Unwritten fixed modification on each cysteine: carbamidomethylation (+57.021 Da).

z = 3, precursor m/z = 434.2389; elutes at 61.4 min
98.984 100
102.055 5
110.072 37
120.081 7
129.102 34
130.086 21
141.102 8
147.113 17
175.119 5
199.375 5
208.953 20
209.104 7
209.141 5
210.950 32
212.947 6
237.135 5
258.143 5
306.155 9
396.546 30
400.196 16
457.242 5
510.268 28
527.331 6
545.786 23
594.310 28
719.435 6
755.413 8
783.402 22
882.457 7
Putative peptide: LPAHVHEQLEK, 0.99
Modifications: none | Chemical formula: C58H93N17O17 | Calculated monoisotopic mass: 1299.6935 Da | Intensity explained: 51% | Bonds covered: 5 of 10 | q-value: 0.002 | Protein match: Kinesin-like protein unc-104 (unc-104, P23678) | Position in protein: 399-409 | Species: Caenorhabditis elegans | Neutral mass: 1299.695 Da
Interpreted peaks: imm(E) (102.055), imm(H) (110.072), y1-H2O (129.102), y1-NH3 (130.086), y1 (147.113), y2-H2O (258.143), internal PAH (306.155), y10+++ (396.546), y8++ (510.268), y9++ (545.786), y10++ (594.310), y6 (783.402)

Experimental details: The sample under study is from Caenorhabditis elegans. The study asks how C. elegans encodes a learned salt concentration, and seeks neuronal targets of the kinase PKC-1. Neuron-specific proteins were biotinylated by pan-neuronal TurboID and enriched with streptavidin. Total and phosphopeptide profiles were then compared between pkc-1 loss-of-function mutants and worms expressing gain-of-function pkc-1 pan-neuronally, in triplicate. Conditions of this sample: material: whole animals, neuronal proteins labelled by TurboID; genotype: pkc-1(nj3) loss of function; pan-neuronal TurboID; time: young adult; extract: streptavidin-enriched proteins, total peptides. The sample was digested using trypsin. Measured on Q Exactive HF (HCD).